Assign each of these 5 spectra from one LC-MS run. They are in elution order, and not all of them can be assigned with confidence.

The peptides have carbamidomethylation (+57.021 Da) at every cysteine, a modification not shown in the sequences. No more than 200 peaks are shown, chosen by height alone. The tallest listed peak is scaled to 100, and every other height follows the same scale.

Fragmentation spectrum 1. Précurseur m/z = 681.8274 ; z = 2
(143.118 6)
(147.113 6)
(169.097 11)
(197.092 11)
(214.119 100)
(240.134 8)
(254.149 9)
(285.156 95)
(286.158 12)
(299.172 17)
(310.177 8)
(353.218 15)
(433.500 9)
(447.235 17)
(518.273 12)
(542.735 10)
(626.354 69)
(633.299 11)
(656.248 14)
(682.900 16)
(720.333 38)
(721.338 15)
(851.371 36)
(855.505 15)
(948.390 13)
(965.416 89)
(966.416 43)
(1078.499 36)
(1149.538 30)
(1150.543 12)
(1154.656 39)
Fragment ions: 147.11 (y1); 310.18 (y2); 447.24 (y3); 518.27 (y4); 633.30 (y5); 720.33 (y6); 851.37 (y7); 965.42 (y8); 1078.50 (y9); 1149.54 (y10); 214.12 (b2); 285.16 (b3); 948.39 (y8-NH3); 197.09 (b2-NH3); 299.17 (NAI internal); 286.16 (b3 isotope); 721.34 (y6 isotope); 966.42 (y8 isotope); 1150.54 (y10 isotope)
Candidate: VNAINMSDAHYK
Probability correct: 99%
Mods: none | Observed mass: 1361.640 Da

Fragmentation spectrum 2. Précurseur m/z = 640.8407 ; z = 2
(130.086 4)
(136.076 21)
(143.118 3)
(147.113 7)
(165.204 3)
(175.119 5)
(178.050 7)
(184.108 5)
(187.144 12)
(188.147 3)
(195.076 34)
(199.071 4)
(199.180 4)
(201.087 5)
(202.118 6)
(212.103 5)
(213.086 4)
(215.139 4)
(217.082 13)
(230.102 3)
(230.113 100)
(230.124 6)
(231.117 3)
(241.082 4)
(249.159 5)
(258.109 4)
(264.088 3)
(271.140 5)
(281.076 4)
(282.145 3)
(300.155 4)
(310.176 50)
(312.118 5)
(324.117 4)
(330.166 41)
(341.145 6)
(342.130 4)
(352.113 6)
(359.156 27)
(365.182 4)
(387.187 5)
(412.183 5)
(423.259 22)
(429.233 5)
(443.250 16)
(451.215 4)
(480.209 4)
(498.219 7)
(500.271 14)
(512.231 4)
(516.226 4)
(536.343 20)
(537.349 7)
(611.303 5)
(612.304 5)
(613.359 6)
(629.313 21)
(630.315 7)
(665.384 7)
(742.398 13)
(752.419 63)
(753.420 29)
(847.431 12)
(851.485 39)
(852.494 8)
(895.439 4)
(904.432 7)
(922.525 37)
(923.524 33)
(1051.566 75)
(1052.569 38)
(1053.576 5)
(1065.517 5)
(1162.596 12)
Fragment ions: 147.11 (y1); 310.18 (y2); 423.26 (y3); 536.34 (y4); 665.38 (y5); 752.42 (y6); 851.49 (y7); 922.53 (y8); 1051.57 (y9); 230.11 (b2); 359.16 (b3); 130.09 (y1-NH3); 1162.60 (y10-NH3); 212.10 (b2-H2O); 213.09 (b2-NH3); 341.15 (b3-H2O); 342.13 (b3-NH3); 412.18 (b4-H2O); 512.23 (b5-NH3); 202.12 (a2); 199.07 (SE-H2O internal); 201.09 (EA internal); 217.08 (SE internal); 258.11 (QE internal); 282.15 (EAV-H2O internal); 300.16 (EAV internal); 330.17 (SEL internal); 387.19 (EAVS internal); 429.23 (VSEL internal); 443.25 (SELI internal); 136.08 (imm Y); 231.12 (b2 isotope); 537.35 (y4 isotope); 753.42 (y6 isotope); 852.49 (y7 isotope); 923.52 (y8 isotope); 1052.57 (y9 isotope); 1053.58 (y9 2nd isotope)
Candidate: TQEAVSELIYK
Probability correct: 99%
Mods: none | Observed mass: 1279.667 Da

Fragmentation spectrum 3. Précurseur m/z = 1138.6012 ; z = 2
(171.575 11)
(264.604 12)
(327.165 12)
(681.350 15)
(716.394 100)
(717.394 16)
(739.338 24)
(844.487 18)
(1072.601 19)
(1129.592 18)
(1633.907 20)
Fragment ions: 716.39 (y7); 844.49 (y8); 1072.60 (y10); 1633.91 (y15); 739.34 (b7-NH3); 1129.59 (precursor-H2O++); 327.17 (PQT internal); 717.39 (y7 isotope)
Candidate: QNANSQLSTLFVEKPQTGSVK
Probability correct: 60%
Also possible: none of these (confidence 40%)
Observed mass: 2275.188 Da

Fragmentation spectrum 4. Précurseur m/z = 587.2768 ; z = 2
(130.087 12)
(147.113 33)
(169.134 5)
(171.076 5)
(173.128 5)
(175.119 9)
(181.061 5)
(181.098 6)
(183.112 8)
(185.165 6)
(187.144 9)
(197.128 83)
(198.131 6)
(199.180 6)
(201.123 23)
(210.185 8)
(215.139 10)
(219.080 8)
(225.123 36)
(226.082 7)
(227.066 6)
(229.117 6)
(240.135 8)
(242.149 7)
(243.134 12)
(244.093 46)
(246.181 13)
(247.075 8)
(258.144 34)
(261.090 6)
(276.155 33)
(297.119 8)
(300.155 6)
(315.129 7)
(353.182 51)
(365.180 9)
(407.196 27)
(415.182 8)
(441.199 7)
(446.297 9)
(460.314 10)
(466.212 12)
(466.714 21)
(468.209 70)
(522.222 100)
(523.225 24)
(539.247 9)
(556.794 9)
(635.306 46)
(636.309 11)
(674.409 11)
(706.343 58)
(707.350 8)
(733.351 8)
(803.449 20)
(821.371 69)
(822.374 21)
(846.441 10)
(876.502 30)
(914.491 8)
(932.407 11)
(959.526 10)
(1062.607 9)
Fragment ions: 147.11 (y1); 276.16 (y2); 407.20 (y3); 522.22 (y4); 635.31 (y5); 706.34 (y6); 821.37 (y7); 225.12 (b2); 353.18 (b3); 468.21 (b4); 539.25 (b5); 130.09 (y1-NH3); 258.14 (y2-H2O); 932.41 (y8-NH3); 466.21 (y8-H2O++); 197.13 (a2); 201.12 (ID-CO internal); 219.08 (DM-CO internal); 229.12 (ID internal); 242.15 (IQ internal); 244.09 (QD internal); 247.08 (DM internal); 261.09 (ME internal); 300.16 (DAI internal); 315.13 (QDA internal); 415.18 (DAID internal); 198.13 (a2 isotope); 523.23 (y4 isotope); 636.31 (y5 isotope); 707.35 (y6 isotope); 822.37 (y7 isotope)
Candidate: [Gln->pyro-Glu]-QIQDAIDMEK
Probability correct: 99%
Mods: cyclisation to pyroglutamate on the N-terminus | Observed mass: 1172.539 Da

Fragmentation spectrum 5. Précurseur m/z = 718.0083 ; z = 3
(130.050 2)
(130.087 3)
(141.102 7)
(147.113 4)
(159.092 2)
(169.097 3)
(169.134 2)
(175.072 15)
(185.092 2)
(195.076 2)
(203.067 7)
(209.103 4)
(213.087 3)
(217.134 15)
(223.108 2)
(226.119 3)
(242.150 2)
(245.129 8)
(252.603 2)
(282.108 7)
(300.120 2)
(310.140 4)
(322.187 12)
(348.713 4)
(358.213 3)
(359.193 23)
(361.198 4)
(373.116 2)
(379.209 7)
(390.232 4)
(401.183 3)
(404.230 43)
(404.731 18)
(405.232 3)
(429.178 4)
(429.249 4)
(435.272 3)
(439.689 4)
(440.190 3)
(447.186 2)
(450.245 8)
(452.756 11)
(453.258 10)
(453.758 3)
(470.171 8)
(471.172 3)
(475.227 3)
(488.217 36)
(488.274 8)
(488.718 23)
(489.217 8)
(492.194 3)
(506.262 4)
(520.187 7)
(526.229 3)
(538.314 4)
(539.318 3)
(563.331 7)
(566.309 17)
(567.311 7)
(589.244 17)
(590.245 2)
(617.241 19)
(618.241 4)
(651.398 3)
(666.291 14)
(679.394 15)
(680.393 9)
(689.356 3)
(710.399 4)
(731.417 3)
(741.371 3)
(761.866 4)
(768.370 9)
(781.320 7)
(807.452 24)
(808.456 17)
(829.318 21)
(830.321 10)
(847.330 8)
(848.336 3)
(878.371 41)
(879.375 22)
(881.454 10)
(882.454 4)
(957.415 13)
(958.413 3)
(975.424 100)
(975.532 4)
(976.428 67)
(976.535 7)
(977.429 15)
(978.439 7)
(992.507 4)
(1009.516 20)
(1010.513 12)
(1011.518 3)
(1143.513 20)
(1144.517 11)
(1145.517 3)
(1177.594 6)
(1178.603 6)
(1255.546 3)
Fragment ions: 147.11 (y1); 359.19 (y3); 506.26 (y4); 666.29 (y5); 781.32 (y6); 878.37 (y7); 439.69 (y7++); 975.42 (y8); 488.22 (y8++); 1143.51 (y10); 203.07 (b2); 300.12 (b3); 447.19 (b4); 768.37 (b7); 881.45 (b8); 1009.52 (b9); 1177.59 (b11); 130.09 (y1-NH3); 957.42 (y8-H2O); 282.11 (b3-H2O); 429.18 (b4-H2O); 175.07 (a2); 141.10 (PA-CO internal); 169.10 (PA internal); 185.09 (SP internal); 209.10 (AH internal); 213.09 (PD internal); 217.13 (PF-CO internal); 226.12 (QP internal); 242.15 (IQ internal); 245.13 (PF internal); 310.14 (PPD internal); 322.19 (IAH internal); 358.21 (PFI internal); 373.12 (PDC internal); 379.21 (HIQ internal); 429.25 (PFIA internal); 435.27 (IAHI internal); 450.25 (AHIQ internal); 470.17 (PPDC internal); 520.19 (PDCF internal); 566.31 (PFIAH internal); 617.24 (PPDCF internal); 679.39 (PFIAHI internal); 440.19 (y7++ isotope); 471.17 (PPDC internal isotope); 488.72 (y8++ isotope); 489.22 (y8++ 2nd isotope); 567.31 (PFIAH internal isotope); 618.24 (PPDCF internal isotope); 680.39 (PFIAHI internal isotope); 879.38 (y7 isotope); 882.45 (b8 isotope); 958.41 (y8-H2O isotope); 976.43 (y8 isotope); 977.43 (y8 2nd isotope); 978.44 (y8 3rd isotope); 1010.51 (b9 isotope); 1011.52 (b9 2nd isotope); 1144.52 (y10 isotope); 1145.52 (y10 2nd isotope); 1178.60 (b11 isotope)
Candidate: DSPFIAHIQPAPPDCFPDK
Probability correct: 99%
Mods: only the fixed ones | Observed mass: 2151.003 Da

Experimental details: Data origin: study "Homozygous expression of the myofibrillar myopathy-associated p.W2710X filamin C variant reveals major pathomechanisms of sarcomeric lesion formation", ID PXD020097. The sample was obtained from Mus musculus. Experimental condition: material: soleus muscle fiber sarcoplasm, laser-microdissected; extract: tryptic digest. Digestion protease: trypsin. Instrument = Q Exactive.